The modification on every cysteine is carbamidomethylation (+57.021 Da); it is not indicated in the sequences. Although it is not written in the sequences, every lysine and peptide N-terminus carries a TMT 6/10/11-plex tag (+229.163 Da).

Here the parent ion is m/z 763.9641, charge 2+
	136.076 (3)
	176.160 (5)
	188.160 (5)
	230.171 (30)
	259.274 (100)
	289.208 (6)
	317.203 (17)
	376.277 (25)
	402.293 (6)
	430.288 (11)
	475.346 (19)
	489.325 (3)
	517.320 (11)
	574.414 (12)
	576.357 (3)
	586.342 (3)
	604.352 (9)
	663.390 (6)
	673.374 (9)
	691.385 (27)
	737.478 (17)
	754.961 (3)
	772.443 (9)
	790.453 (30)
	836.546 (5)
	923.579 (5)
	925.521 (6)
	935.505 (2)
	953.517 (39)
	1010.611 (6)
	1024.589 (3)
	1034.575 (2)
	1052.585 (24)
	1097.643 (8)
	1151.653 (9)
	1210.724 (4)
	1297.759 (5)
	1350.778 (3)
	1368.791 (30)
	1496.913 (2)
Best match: SLSSSVYVVK, 99%
PTMs: only the fixed ones; Formula: C64[13C]8H121N13[15N]2O20; Calculated mass: 1525.9121 Da; Share of listed intensity explained: 71%; Backbone bonds with an ion: 9 of 9; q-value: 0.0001; Protein match: Succinate--CoA ligase [ADP-forming] subunit beta (sucC, P80886); Residues: 37-46; Organism: Bacillus subtilis; Measured neutral mass: 1525.914 Da
Marked peaks:
m/z 376.277: y(1)
m/z 475.346: y(2)
m/z 574.414: y(3)
m/z 737.478: y(4)
m/z 836.546: y(5)
m/z 923.579: y(6)
m/z 1010.611: y(7)
m/z 1097.643: y(8)
m/z 1210.724: y(9)
m/z 317.203: b(1)
m/z 430.288: b(2)
m/z 517.320: b(3)
m/z 604.352: b(4)
m/z 691.385: b(5)
m/z 790.453: b(6)
m/z 953.517: b(7)
m/z 1052.585: b(8)
m/z 1151.653: b(9)
m/z 586.342: b(4)-H2O
m/z 673.374: b(5)-H2O
m/z 772.443: b(6)-H2O
m/z 935.505: b(7)-H2O
m/z 1034.575: b(8)-H2O
m/z 289.208: a(1)
m/z 402.293: a(2)
m/z 489.325: a(3)
m/z 576.357: a(4)
m/z 663.390: a(5)
m/z 925.521: a(7)
m/z 1024.589: a(8)
m/z 754.961: precursor-H2O^2+
m/z 136.076: Imm-Y
m/z 230.171: tag ion

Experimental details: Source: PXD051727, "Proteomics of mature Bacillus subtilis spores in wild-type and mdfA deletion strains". The sample comes from Bacillus subtilis PY79. Recorded for this sample: strain: PY79; material: mature spores; extract: high pH reversed-phase peptide fraction; fraction: 6. Peptides were generated by digestion with trypsin. Mass spectrometer used: Orbitrap Fusion.